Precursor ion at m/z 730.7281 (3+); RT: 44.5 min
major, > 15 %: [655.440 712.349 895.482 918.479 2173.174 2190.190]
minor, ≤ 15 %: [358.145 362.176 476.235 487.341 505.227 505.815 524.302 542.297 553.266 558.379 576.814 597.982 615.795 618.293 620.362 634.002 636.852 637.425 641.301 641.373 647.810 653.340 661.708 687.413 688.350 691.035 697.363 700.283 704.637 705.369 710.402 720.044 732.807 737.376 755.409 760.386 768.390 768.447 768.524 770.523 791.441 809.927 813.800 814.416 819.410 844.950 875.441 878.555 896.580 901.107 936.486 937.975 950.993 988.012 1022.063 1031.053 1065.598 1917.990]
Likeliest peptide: AGGEKVYNVFDNQLPAALKR (near certain)
Modifications: none
Formula: C98H156N28O29
Error: +1.4 ppm
Matched intensity: 46%
Bonds covered: 10 of 19
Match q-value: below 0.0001
Neutral mass: 2189.162 Da
Residues the ladder does not order: A1-V6, F10-D11, A17-R20
Fragment matches: y(4) at 487.341, y(5) +A at 558.379, y(6) +P at 655.440, y(7) +L at 768.524, y(8) +Q at 896.580, y(9)²⁺ +N at 505.815, y(11)²⁺ +FD at 636.852, b(6) at 542.297, b(7) +Y at 705.369, b(8) +N at 819.410, b(9) +V at 918.479, b(12)²⁺ +FDN at 647.810, b(14)²⁺ +QL at 768.390, b(7)-NH3 at 688.350, p at 2190.190

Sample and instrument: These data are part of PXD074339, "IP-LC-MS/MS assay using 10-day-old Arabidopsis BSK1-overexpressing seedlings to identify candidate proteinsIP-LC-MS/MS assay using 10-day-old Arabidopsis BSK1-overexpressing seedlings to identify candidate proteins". Species: Arabidopsis thaliana. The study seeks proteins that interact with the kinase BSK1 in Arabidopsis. Seedling proteins extracted in sucrose/Tris buffer, anti-GFP magnetic bead immunoprecipitation, DTT reduction, iodoacetamide alkylation, trypsin digestion; Easy-nLC 1200 coupled to timsTOF Pro LC-MS/MS. Sample details: material: seedlings; time: 10 days; extract: anti-GFP immunoprecipitation. The enzyme used for digestion was trypsin. Which instrument and fragmentation? timsTOF Pro and CID.